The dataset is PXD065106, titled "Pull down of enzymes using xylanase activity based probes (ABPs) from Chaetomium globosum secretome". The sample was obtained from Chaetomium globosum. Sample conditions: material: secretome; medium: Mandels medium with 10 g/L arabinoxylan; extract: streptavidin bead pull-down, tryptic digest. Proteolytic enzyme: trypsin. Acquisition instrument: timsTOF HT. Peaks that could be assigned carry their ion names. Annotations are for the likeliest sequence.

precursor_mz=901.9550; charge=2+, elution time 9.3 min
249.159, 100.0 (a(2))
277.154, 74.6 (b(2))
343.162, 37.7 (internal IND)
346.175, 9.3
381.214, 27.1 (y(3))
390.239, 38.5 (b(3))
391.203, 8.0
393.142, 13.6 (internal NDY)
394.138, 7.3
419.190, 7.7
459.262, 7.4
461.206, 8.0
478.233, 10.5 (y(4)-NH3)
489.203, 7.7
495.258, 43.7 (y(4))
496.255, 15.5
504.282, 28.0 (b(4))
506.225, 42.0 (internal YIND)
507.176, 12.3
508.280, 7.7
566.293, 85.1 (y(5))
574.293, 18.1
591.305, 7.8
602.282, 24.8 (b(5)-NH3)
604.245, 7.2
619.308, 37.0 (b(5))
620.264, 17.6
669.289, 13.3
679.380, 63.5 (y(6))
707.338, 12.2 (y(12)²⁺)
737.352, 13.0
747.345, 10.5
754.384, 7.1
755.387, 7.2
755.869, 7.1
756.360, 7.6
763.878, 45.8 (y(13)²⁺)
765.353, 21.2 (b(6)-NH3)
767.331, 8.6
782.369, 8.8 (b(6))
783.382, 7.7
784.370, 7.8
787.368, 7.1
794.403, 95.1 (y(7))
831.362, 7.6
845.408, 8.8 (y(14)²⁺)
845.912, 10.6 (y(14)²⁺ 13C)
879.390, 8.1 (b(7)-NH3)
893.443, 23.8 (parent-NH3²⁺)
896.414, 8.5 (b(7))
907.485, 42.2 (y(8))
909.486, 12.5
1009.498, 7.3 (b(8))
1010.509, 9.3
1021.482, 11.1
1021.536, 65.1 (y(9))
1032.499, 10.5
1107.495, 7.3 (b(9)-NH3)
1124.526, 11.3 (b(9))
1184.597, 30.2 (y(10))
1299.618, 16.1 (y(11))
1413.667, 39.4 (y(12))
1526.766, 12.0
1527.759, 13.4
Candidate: LYINDYNLDIANYAK
ID confidence: 0.99
Calculated monoisotopic mass: 1801.8887 Da | Share of listed intensity explained: 78% | Bonds covered: 12 of 14 | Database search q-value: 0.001 | From protein: Beta-xylanase (CHGG_00304, Q2HHK0) | Organism: Chaetomium globosum | Neutral mass: 1801.895 Da